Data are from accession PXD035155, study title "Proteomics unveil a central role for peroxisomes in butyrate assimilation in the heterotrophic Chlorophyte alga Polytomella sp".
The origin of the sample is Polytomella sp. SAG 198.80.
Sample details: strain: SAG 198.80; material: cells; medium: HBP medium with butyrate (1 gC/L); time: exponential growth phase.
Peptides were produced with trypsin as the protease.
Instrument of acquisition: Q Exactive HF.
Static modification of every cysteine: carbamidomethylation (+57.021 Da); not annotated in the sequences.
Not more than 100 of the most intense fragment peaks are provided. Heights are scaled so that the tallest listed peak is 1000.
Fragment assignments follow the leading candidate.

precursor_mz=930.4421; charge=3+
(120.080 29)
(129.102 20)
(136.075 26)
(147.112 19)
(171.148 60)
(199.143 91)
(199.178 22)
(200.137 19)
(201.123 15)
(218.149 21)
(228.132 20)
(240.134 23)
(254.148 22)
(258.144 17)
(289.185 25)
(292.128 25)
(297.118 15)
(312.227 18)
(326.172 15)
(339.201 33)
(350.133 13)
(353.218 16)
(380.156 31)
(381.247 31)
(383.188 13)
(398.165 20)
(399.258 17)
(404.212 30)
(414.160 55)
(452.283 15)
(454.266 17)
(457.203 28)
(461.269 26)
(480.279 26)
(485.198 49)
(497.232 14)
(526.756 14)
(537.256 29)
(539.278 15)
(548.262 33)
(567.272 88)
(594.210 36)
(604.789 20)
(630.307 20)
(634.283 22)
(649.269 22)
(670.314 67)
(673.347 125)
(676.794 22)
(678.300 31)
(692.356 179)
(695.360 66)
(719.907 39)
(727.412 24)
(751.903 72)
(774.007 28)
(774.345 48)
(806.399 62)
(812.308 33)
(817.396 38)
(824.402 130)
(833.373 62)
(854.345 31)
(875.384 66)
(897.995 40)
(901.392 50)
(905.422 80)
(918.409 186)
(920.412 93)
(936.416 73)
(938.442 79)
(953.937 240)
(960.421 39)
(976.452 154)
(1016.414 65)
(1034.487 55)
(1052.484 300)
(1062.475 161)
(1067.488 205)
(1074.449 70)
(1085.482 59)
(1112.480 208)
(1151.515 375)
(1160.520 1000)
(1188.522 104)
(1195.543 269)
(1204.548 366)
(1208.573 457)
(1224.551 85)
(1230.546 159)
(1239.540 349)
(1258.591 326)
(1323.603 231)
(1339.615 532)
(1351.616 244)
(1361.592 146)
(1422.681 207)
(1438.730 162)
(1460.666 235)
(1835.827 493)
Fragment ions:
- 1160.520: y21^2
- 1339.615: y12
- 1208.573: y11
- 1151.515: y21-18^2
- 1204.548: b12
- 1239.540: y23^2
- 1052.484: y9
- 1351.616: b13
- 1230.546: y23-18^2
- 976.452: b10
- 824.402: y7
- 199.143: b2
- 567.272: y5
- 905.422: b9
- 938.442: y8
- 670.314: y12^2
- 695.360: y6
- 806.399: y7-18
- 171.148: a2
- 1034.487: y9-18
- 381.247: b4-18
- 404.212: y4
- 120.080: imm F
- 136.075: imm Y
- 289.185: y3
- 218.149: y2
- 129.102: y1-18
- 604.789: y11^2
- 200.137: y2-18
- 147.112: y1
- 312.227: b3
- 399.258: b4
- 258.144: EK internal
- 201.123: y2-17
- 452.283: b5-18
- 526.756: y9^2
- 350.133: YDA internal
What it could be: {"VVISAPSNDAPMFVMGVNNEKYDAAK with a sodium ion in place of a proton (+21.982 Da) (unlocalised)": 0.90}